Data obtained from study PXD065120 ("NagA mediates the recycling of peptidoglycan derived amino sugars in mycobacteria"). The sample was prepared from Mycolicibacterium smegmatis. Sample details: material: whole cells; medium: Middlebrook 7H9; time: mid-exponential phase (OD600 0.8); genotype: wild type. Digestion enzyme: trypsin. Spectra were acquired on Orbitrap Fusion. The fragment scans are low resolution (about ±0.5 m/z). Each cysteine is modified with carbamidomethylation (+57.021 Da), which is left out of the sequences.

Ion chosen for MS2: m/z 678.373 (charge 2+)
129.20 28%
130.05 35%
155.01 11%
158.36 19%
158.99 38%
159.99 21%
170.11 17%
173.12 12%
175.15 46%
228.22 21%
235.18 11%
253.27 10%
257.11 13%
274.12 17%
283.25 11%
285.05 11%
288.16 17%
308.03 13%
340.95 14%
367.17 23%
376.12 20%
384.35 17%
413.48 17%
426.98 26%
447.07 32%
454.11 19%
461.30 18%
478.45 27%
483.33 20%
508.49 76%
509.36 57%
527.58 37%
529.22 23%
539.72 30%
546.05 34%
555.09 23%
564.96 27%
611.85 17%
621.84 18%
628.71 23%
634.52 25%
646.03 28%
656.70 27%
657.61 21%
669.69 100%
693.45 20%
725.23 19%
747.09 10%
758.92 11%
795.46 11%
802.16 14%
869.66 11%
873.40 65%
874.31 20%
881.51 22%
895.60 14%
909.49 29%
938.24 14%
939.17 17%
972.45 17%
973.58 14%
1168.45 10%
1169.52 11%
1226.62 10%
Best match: VQRVPVTESQGR
Confidence: 0.99
Runners-up: -
Modifications: none
Calculated mass: 1354.7317 Da
Backbone bonds with an ion: 5 of 11
From protein: Peptide chain release factor 1 (prfA, A0R214)
Organism: Mycolicibacterium smegmatis
Measured neutral mass: 1354.731 Da
Order taken from the database: V1-Q2, P5-E8, S9-G11
Assigned peaks:
129.20 28% (unknown)
130.05 35% (unknown)
155.01 11% (unknown)
158.36 19% (unknown)
158.99 38% (unknown)
159.99 21% (unknown)
170.11 17% (unknown)
173.12 12% (unknown)
175.15 46% (y1)
228.22 21% (b2)
235.18 11% (unknown)
253.27 10% (unknown)
257.11 13% (unknown)
274.12 17% (unknown)
283.25 11% (unknown)
285.05 11% (unknown)
288.16 17% (unknown)
308.03 13% (unknown)
340.95 14% (unknown)
367.17 23% (b3-NH3)
376.12 20% (unknown)
384.35 17% (b3)
413.48 17% (unknown)
426.98 26% (unknown)
447.07 32% (y4)
454.11 19% (unknown)
461.30 18% (unknown)
478.45 27% (unknown)
483.33 20% (b4)
508.49 76% (unknown)
509.36 57% (unknown)
527.58 37% (unknown)
529.22 23% (unknown)
539.72 30% (unknown)
546.05 34% (unknown)
555.09 23% (unknown)
564.96 27% (y10^2+)
611.85 17% (unknown)
621.84 18% (unknown)
628.71 23% (unknown)
634.52 25% (unknown)
646.03 28% (unknown)
656.70 27% (unknown)
657.61 21% (unknown)
669.69 100% (precursor-H2O^2+)
693.45 20% (unknown)
725.23 19% (unknown)
747.09 10% (unknown)
758.92 11% (unknown)
795.46 11% (unknown)
802.16 14% (unknown)
869.66 11% (unknown)
873.40 65% (y8)
874.31 20% (y8 13C)
881.51 22% (unknown)
895.60 14% (unknown)
909.49 29% (b8)
938.24 14% (unknown)
939.17 17% (unknown)
972.45 17% (y9)
973.58 14% (unknown)
1168.45 10% (unknown)
1169.52 11% (unknown)
1226.62 10% (unknown)